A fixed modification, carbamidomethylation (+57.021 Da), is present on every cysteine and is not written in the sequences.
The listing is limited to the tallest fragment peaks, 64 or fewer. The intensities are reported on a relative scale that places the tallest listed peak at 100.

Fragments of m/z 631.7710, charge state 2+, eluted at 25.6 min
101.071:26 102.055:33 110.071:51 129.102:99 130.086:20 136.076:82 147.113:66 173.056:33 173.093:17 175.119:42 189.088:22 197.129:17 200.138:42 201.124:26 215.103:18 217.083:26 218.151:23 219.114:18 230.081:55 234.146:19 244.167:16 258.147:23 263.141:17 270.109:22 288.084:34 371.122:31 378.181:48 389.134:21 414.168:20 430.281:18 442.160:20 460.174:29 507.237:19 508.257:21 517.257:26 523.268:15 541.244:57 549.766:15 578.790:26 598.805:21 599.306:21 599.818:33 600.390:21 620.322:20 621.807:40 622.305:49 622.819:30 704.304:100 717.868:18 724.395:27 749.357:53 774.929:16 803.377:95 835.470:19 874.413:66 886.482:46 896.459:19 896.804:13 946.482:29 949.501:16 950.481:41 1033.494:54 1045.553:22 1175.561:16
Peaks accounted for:
| m/z | ion |
|---|---|
| 102.055 | immonium E |
| 129.102 | y1-H2O |
| 130.086 | y1-NH3 |
| 136.076 | immonium Y |
| 147.113 | y1 |
| 173.056 | b1 |
| 200.138 | y2-H2O |
| 201.124 | y2-NH3 |
| 218.151 | y2 |
| 288.084 | b2 |
| 371.122 | b3-H2O |
| 378.181 | y3 |
| 389.134 | b3 |
| 442.160 | b4-H2O |
| 460.174 | b4 |
| 541.244 | y4 |
| 704.304 | y5 |
| 803.377 | y6 |
| 874.413 | y7 |
Top candidate: (carb)-EDTAVYYCAK, confident
Calculated mass: 1261.5285 Da; Explained intensity: 44%; Precursor neutral mass: 1261.527 Da; Stretches of unproven order: none

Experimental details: The sample was sourced from Homo sapiens. The data were collected using HCD fragmentation.